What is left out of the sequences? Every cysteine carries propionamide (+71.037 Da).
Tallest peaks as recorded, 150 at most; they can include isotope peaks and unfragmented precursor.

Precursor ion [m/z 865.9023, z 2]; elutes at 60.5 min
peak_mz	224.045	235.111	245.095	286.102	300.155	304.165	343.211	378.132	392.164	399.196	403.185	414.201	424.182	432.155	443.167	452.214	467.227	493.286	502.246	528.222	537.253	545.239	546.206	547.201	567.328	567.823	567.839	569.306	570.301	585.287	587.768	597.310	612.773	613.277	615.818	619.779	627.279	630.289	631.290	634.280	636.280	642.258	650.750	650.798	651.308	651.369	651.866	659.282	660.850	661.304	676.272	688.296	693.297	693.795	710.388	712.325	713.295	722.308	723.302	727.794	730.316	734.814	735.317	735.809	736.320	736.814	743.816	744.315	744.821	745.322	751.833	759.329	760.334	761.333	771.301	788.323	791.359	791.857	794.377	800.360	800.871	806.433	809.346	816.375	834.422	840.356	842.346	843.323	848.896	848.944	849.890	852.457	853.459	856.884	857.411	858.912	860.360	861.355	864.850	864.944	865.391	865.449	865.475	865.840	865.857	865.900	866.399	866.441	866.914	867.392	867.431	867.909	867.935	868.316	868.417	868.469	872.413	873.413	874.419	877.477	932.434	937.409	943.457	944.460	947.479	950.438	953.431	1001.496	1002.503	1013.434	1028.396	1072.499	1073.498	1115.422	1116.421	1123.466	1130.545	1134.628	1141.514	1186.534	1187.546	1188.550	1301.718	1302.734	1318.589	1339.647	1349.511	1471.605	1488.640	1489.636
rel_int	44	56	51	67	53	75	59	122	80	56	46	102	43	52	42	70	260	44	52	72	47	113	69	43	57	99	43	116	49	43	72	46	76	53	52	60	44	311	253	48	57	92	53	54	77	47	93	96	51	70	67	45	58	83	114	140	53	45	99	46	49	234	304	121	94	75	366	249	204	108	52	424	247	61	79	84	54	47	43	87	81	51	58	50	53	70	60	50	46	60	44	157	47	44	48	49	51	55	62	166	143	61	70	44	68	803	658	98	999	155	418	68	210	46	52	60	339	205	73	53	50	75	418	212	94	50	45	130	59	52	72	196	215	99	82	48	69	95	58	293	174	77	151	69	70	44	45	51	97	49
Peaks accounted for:
- 304.165: y2+ +ER
- 467.227: y3+ +Y
- 630.289: y4+ +Y
- 759.329: y5+ +E
- 872.413: y6+ +L
- 943.457: y7+ +A
- 1072.499: y8+ +E
- 1186.534: y9+ +N
- 1488.640: y12+ +GNM
- 809.346: y13++ +E
- 300.155: b3+ +LEG
- 414.201: b4+ +N
- 545.239: b5+ +M
- 659.282: b6+ +N
- 788.323: b7+ +E
- 1471.605: y12-NH3+
- 642.258: b6-NH3+
- 771.301: b7-NH3+
- 842.346: b8-NH3+
- 631.290: a6+
- 760.334: a7+
- 856.884: precursor-H2O++
- 432.155: int. EGNM
- 761.333: a7+ 13C
- 873.413: y6+ 13C
- 874.419: y6+ 13C2
- 944.460: y7+ 13C
- 1073.498: y8+ 13C
- 1187.546: y9+ 13C
- 1188.550: y9+ 13C2
- 1489.636: y12+ 13C
Sequences that fit:
#1 LEGNMNEALEYYER [very likely, 90%]
Chemical formula: C74H111N19O27S; Precursor mass error: +16.3 ppm; Backbone bonds with an ion: 12 of 13; Residues whose order the peaks leave open: E13-R14

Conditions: Biological source: Homo sapiens. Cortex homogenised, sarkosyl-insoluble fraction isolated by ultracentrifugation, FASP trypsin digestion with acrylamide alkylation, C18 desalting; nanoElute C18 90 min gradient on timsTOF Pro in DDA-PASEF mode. Sample conditions: material: cerebral cortex; clinical group: Alzheimer disease; extract: sarkosyl-insoluble fraction. Protease: trypsin. Source instrument: timsTOF Pro.